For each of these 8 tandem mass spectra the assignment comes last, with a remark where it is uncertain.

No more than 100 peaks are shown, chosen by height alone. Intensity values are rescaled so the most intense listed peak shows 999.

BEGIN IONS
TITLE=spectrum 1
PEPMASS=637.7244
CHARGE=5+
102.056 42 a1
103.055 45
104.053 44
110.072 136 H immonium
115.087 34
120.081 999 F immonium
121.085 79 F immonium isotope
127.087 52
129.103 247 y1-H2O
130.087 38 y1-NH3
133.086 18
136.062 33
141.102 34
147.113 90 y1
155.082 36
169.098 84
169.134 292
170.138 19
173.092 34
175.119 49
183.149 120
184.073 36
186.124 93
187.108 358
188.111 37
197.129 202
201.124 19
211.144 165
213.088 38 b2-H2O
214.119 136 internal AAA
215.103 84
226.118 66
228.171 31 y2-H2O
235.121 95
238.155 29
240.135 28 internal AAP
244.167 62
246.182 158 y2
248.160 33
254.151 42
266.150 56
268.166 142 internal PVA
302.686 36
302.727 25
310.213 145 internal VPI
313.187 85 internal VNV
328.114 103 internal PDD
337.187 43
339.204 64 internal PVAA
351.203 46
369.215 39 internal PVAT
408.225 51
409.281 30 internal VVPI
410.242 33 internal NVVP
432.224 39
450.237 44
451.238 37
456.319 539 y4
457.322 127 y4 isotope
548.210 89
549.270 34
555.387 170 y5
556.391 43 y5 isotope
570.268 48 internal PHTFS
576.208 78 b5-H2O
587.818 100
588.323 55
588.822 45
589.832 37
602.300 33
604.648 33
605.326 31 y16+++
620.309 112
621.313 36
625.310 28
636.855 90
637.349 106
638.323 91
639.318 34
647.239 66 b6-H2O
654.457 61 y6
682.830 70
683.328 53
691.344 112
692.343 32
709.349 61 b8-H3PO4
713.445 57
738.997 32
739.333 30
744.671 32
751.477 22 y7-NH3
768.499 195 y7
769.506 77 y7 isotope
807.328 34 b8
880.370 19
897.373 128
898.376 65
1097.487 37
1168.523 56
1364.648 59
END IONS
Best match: ETS(ph)PVAAAPVATVPHTFSPDDFVNVVPIVK (75%); alternatively ET(ph)SPVAAAPVATVPHTFSPDDFVNVVPIVK (15%)

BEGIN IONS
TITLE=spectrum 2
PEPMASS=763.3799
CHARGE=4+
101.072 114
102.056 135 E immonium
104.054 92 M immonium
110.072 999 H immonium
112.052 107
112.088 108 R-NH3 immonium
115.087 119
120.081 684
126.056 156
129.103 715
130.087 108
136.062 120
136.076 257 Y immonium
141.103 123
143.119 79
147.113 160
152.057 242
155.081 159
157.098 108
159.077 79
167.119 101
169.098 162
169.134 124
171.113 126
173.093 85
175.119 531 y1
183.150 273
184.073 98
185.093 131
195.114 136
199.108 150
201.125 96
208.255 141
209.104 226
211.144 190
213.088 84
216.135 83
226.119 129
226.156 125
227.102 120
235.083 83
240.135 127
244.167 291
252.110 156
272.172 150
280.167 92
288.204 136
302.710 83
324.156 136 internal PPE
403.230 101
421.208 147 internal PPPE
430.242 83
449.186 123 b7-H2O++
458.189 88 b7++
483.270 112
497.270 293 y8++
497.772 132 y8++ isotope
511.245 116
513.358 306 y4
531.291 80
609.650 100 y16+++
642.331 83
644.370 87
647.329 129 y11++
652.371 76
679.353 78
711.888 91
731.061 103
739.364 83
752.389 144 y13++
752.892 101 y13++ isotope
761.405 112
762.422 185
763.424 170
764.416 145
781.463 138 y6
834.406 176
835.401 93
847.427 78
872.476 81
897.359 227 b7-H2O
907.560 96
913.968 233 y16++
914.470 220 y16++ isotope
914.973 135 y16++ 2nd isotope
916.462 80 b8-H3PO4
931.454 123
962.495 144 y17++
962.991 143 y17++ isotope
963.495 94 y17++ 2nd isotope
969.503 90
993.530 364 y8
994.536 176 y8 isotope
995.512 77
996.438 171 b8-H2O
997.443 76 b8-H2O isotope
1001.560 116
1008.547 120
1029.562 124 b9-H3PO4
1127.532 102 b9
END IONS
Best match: RLS(ph)NYNSVIPPPEPLNADPDMHPLKR (95%)

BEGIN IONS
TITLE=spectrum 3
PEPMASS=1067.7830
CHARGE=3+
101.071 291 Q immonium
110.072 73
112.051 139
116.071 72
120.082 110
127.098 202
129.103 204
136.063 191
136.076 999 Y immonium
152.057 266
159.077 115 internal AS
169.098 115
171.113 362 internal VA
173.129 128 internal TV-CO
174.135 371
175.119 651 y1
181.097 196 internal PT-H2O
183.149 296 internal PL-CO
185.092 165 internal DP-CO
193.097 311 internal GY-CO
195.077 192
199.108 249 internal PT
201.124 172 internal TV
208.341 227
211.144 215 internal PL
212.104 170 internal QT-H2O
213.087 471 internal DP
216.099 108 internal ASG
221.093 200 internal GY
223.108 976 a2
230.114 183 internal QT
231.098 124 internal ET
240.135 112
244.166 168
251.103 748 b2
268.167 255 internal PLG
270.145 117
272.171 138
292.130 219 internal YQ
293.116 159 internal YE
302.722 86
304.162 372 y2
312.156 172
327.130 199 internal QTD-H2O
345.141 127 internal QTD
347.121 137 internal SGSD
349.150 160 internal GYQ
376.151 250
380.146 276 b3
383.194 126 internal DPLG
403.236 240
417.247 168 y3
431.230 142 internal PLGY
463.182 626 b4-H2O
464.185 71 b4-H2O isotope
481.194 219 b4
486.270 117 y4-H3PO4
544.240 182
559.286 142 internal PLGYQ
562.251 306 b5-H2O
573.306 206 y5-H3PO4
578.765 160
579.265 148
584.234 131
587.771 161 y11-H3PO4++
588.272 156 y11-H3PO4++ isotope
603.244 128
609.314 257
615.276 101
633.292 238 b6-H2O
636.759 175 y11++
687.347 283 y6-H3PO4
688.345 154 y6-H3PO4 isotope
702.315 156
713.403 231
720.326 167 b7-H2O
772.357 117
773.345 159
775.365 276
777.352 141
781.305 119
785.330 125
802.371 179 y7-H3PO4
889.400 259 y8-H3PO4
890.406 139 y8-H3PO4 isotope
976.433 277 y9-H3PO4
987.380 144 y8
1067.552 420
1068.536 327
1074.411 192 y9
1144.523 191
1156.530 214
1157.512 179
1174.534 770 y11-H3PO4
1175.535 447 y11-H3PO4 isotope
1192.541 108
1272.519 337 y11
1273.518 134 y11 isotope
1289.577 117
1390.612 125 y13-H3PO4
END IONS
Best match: SYETVASASGSDPLGYQTDPTSSDNSS(ph)IER (90%); alternatively SYETVASASGSDPLGYQTDPTSSDNS(ph)SIER (5%)

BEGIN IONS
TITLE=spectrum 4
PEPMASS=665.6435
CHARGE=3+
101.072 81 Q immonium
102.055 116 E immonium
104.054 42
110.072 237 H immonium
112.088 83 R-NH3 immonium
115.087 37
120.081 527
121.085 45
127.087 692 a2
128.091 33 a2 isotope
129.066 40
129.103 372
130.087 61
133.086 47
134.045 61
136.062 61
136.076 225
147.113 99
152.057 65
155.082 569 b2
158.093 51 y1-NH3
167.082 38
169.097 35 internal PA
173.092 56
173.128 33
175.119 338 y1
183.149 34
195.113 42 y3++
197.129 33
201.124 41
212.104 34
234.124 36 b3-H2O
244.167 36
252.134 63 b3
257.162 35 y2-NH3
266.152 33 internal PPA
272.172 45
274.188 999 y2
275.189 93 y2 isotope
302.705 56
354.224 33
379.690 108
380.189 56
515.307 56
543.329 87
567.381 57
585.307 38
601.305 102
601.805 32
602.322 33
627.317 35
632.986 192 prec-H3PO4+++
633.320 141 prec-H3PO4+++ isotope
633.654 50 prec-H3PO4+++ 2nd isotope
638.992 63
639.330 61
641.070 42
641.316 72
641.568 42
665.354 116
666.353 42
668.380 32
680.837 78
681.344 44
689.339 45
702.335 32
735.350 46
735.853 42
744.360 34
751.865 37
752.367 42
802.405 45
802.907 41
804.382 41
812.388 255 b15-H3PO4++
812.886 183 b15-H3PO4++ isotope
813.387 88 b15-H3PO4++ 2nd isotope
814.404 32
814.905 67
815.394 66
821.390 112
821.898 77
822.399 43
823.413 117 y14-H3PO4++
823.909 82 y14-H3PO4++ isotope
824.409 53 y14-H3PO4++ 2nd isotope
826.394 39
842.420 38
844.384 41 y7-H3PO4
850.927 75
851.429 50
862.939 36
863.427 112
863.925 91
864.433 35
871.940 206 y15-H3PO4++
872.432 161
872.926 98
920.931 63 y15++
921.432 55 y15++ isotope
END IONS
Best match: GPPPAHRPSRS(ph)QEEDVR (65%); alternatively GPPPAHRPS(ph)RSQEEDVR (20%)

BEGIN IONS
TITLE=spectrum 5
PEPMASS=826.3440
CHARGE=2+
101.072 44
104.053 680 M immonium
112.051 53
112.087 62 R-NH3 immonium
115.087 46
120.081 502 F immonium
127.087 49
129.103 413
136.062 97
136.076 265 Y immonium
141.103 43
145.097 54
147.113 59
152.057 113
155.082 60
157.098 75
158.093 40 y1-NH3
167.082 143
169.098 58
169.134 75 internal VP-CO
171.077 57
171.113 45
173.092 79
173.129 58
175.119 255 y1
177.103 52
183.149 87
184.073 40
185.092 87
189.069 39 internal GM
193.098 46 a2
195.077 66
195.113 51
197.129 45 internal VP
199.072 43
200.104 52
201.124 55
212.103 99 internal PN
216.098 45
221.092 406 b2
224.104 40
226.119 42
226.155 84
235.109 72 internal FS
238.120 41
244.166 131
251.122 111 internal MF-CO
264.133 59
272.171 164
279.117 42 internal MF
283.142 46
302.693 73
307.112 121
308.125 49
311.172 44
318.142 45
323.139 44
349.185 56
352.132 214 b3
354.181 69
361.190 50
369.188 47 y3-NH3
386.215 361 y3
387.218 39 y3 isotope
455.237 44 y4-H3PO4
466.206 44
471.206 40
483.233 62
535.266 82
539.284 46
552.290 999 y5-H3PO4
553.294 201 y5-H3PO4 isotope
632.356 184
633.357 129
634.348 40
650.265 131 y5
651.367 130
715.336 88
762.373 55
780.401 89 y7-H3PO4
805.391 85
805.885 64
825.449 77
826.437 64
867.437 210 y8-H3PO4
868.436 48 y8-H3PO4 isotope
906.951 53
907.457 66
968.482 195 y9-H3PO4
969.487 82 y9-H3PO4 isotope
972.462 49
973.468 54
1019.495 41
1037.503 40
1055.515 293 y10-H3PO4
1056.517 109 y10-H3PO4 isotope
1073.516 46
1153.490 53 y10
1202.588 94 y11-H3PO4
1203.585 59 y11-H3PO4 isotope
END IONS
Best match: YGMFSTSEVPS(ph)PNR (99%)

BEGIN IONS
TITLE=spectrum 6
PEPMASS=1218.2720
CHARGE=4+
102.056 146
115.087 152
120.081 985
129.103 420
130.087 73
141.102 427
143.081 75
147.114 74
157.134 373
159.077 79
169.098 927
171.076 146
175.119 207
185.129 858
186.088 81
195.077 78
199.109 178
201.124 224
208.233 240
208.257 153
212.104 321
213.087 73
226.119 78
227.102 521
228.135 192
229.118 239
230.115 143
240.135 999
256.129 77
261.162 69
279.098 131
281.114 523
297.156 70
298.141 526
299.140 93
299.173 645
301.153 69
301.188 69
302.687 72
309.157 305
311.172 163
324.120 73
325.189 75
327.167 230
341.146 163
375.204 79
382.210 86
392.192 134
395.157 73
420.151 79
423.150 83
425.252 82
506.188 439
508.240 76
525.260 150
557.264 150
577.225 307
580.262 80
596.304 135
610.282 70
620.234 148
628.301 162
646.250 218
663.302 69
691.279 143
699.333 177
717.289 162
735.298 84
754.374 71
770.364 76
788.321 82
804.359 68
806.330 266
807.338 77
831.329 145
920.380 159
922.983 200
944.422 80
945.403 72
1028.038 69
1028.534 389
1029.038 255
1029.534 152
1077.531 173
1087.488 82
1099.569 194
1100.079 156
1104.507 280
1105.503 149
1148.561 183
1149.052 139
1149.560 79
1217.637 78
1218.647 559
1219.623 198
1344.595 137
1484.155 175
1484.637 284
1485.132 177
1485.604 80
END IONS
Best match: unknown

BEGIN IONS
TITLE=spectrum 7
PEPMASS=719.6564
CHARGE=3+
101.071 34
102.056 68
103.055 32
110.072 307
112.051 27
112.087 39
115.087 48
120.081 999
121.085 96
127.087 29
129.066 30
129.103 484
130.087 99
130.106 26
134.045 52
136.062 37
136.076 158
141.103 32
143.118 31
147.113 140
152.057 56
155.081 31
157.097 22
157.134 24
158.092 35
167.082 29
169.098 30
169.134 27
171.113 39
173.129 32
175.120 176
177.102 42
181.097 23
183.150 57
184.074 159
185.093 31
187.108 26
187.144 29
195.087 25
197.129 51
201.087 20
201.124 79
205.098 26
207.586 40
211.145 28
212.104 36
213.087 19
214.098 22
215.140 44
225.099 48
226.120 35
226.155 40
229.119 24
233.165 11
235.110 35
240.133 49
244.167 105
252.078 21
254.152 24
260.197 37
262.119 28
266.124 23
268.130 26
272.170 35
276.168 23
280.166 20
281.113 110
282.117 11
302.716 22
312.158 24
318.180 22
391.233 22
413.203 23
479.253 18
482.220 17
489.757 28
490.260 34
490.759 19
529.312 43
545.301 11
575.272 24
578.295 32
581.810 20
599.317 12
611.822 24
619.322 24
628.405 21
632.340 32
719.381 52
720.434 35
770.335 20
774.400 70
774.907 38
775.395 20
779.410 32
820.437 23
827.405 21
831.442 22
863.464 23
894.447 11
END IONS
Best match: unassigned

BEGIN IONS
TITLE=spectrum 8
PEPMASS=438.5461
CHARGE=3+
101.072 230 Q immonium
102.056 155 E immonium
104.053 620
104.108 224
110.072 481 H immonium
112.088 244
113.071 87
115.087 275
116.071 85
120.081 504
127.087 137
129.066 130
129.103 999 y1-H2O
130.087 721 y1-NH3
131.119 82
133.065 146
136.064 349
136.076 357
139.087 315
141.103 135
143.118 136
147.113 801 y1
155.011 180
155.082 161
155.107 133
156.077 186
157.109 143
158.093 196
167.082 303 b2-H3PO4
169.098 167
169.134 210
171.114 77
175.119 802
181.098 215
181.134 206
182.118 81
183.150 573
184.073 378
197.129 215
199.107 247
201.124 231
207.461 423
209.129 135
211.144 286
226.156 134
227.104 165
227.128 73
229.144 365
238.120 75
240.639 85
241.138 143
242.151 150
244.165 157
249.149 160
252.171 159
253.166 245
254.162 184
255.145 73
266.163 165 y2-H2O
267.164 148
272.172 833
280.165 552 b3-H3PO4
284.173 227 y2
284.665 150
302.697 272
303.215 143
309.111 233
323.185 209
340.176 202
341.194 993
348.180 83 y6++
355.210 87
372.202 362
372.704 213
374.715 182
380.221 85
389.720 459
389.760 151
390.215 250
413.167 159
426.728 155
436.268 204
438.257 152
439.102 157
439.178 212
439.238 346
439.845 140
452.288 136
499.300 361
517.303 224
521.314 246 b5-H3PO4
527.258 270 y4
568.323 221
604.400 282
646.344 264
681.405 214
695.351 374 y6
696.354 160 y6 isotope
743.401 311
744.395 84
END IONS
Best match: S(ph)PLLQPANEHK (98%)

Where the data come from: In terms of species, the sample is from Neurospora crassa. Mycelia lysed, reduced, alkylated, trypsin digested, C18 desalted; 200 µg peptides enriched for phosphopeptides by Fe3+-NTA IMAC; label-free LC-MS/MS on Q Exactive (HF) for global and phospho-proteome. Proteins were cut into peptides with trypsin.